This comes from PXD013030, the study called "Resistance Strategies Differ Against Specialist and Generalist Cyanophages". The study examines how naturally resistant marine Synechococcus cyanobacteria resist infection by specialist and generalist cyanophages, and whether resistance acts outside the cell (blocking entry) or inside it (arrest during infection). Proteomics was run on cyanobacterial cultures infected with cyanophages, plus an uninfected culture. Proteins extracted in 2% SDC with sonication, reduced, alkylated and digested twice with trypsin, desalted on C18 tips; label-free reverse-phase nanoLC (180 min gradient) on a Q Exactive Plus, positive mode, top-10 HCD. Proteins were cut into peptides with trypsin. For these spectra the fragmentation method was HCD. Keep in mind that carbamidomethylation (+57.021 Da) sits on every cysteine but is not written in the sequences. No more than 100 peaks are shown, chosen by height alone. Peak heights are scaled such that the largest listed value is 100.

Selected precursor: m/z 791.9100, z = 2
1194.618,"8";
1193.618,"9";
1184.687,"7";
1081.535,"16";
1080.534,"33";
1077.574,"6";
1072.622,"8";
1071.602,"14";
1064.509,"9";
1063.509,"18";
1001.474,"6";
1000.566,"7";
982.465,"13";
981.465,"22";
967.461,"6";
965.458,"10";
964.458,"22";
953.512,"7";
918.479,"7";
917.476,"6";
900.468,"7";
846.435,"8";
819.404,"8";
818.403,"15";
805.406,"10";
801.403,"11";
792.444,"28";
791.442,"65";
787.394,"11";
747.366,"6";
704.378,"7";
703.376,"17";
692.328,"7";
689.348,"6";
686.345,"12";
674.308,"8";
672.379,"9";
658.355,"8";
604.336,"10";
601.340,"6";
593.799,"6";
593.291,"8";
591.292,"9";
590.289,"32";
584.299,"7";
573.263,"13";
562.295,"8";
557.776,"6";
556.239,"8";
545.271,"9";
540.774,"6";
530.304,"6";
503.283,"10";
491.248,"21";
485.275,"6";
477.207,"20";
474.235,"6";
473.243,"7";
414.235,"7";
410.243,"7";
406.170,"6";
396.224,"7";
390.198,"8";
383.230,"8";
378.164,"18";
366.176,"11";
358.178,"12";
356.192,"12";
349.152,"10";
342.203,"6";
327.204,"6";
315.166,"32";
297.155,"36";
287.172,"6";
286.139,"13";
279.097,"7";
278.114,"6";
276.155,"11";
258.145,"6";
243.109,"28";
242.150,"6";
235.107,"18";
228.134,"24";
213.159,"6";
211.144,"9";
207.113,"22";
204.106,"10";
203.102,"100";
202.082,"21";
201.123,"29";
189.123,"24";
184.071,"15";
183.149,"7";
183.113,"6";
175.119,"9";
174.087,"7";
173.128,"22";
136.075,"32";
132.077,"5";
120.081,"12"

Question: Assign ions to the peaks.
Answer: 189.123 y2 +LG | 276.155 y3 +S | 390.198 y4 +N | 503.283 y5 +I | 235.107 b2 +AY | 349.152 b3 +N | 477.207 b4 +Q | 590.289 b5 +L | 703.376 b6 +L | 818.403 b7 +D | 981.465 b8 +Y | 1080.534 b9 +V | 1193.618 b10 +I | 258.145 y3-H2O | 485.275 y5-H2O | 573.263 b5-NH3 | 686.345 b6-NH3 | 1063.509 b9-NH3 | 207.113 a2 | 562.295 a5 | 297.155 int INS-H2O | 315.166 int INS | 327.204 int VIN | 342.203 int LLD | 356.192 int NQL | 378.164 int DYV | 406.170 int YNQ | 414.235 int VINS | 491.248 int LDYV | 136.075 Imm-Y | 591.292 b5 13C | 704.378 b6 13C | 819.404 b7 13C | 982.465 b8 13C | 1064.509 b9-NH3 13C | 1081.535 b9 13C | 1194.618 b10 13C

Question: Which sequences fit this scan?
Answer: {"AYNQLLDYVINSLG": "99%"}

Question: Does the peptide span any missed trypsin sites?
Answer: None present.